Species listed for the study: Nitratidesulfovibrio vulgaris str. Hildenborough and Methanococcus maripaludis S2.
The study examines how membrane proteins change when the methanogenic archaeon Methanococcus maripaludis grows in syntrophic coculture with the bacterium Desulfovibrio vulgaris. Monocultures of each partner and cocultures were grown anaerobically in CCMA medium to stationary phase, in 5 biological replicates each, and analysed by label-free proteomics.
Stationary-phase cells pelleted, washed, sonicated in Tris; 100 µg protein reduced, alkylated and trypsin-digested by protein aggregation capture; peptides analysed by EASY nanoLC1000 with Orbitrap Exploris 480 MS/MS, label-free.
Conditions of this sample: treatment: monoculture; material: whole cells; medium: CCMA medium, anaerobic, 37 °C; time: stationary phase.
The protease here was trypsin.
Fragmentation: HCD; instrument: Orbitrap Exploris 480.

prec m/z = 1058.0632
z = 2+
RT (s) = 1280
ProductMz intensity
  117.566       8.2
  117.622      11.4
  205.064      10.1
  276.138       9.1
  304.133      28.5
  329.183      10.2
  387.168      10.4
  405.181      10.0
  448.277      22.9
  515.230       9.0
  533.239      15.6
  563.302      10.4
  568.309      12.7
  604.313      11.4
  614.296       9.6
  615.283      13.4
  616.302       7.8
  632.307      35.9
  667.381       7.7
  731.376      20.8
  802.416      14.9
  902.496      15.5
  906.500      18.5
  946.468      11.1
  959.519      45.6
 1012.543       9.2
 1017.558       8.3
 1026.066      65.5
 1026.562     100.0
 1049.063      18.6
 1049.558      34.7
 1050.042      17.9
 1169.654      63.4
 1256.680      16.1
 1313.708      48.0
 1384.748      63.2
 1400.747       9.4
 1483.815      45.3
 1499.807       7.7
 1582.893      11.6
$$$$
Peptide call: M[Oxidation]GVTQVVAGSPIGPNKDTSIK
Estimated confidence: firm
Chemical formula: C90H155N25O31S
Calculated monoisotopic mass: 2114.1042 Da
Precursor mass error: +3.6 ppm
Share of listed intensity explained: 91%
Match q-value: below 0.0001
From protein: 5,10-methylenetetrahydromethanopterin reductase (mer, Q6M159)
Protein positions: 290-310
Stretches of unproven order: M1-G2, P11-I12, P14-K16, T18-K21
Interpreted peaks: 205.064: b2; 276.138: a3; 304.133: b3; 329.183: internal VTQ; 387.168: b4-H2O; 405.181: b4; 448.277: y4; 515.230: b5-H2O; 533.239: b5; 563.302: y5; 568.309: b6-CH4SO; 604.313: a6; 614.296: b6-H2O; 615.283: b6-NH3; 632.307: b6; 667.381: b7-CH4SO; 731.376: b7; 802.416: b8; 902.496: y8; 906.500: y18^2; 946.468: b10; 959.519: y9; 1026.066: p-CH4SO^2; 1026.562: p-CH4SO^2 M+1; 1049.063: p-H2O^2; 1049.558: p-NH3^2; 1169.654: y11; 1256.680: y12; 1313.708: y13; 1384.748: y14; 1483.815: y15; 1582.893: y16